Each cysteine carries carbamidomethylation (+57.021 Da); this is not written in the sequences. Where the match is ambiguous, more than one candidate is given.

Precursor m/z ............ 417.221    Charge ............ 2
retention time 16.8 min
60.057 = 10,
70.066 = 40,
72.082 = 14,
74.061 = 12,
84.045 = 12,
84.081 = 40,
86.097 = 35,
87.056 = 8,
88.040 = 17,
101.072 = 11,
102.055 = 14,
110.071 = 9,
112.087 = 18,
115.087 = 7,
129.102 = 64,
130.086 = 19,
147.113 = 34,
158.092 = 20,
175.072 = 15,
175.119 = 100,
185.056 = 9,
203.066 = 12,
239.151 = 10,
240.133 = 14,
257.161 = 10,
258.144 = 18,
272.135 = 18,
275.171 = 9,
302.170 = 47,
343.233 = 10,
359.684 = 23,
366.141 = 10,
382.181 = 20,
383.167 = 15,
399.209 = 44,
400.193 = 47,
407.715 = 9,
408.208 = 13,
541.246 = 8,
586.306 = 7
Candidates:
1) [Delta:H(2)C(2)]-GGNQYLR: 0.45
2) another sequence or form: 0.55
Peak annotations: 175.119 = y1 | 84.045 = b1 | 383.167 = b4 | 158.092 = y1-NH3 | 366.141 = b4-NH3 | 408.208 = precursor-H2O++ | 86.097 = L/I immonium | 87.056 = N immonium | 101.072 = Q immonium | 112.087 = R-NH3 immonium

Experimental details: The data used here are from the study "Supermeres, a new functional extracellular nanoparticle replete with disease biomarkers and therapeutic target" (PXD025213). In terms of species, the sample is from Homo sapiens. The peptides come from proteins digested with trypsin. Setup: Q Exactive Plus, HCD.